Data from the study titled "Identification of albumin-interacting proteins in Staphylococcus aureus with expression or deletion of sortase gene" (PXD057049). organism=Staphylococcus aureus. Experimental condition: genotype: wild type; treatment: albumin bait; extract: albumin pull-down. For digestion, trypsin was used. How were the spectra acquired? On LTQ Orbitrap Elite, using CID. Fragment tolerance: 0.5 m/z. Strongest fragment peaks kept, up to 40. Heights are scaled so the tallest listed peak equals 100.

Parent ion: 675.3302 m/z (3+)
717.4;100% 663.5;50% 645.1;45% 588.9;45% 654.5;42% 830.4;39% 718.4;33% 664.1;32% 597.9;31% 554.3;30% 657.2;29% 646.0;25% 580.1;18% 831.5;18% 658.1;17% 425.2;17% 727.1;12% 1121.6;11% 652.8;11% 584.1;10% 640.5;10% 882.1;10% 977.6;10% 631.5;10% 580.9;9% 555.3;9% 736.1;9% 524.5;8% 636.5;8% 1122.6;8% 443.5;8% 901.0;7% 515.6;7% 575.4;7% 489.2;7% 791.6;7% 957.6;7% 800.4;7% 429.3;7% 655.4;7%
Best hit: QEAKDAFLGSFLYEYSR
Assignment confidence: 99%
Modified residues: none | Elemental formula: C93H134N22O29 | Calculated mass: 2022.9687 Da | Precursor mass error: +0.0 ppm | Backbone bonds with an ion: 7 of 16 | Termini: one end was not made by the enzyme
Ions assigned: {"425.2": "y3", "429.3": "a4", "443.5": "b8-18^2", "524.5": "b10^2", "554.3": "y4", "588.9": "b11-18^2", "597.9": "b11^2", "654.5": "b12^2", "717.4": "y5", "718.4": "y5 isotope", "727.1": "y12^2 or b13-18^2", "736.1": "b13^2", "791.6": "b14-18^2", "800.4": "b14^2", "830.4": "y6", "831.5": "y6 isotope", "882.1": "b15^2", "977.6": "y7", "1121.6": "y9", "1122.6": "y9 isotope"}